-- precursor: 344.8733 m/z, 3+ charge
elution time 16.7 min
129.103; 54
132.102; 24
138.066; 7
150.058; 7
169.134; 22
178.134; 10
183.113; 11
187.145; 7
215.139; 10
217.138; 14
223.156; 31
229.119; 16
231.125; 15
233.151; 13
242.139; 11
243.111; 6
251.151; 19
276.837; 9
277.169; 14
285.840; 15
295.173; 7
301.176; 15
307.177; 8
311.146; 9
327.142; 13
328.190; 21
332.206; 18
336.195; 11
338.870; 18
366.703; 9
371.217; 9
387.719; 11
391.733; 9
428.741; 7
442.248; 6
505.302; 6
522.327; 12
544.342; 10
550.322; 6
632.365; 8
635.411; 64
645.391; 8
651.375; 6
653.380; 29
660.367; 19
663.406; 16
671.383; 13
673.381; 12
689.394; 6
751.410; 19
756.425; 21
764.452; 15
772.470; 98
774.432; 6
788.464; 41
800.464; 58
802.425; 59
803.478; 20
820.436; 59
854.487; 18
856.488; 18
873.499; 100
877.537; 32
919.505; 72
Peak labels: 132.10 y1 +L, 233.15 y2 +T, 391.73 y7++, 251.15 b2 +HL, 663.41 b6, 332.21 b6++, 800.46 b7 +H, 215.14 y2-H2O, 764.45 y7-H2O, 877.54 y8-H2O, 645.39 b6-H2O, 223.16 a2, 635.41 a6, 772.47 a7, 338.87 parent-H2O+++
Peptide candidates:
  HLGRKAHTL [fairly confident]
Formula: C45H77N17O11; Mass error: -0.7 ppm; Matched intensity: 32%; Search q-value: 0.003; Protein match: C-C motif chemokine 13 (CCL13, Q99616)

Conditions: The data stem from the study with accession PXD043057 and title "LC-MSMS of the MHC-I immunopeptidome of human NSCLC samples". Sample organism: Homo sapiens. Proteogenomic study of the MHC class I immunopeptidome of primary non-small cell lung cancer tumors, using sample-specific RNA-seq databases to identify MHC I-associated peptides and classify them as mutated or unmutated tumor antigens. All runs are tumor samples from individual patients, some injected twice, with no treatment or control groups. The workflow contained no protease digestion step. Measurements were performed with orbitrap as the instrument.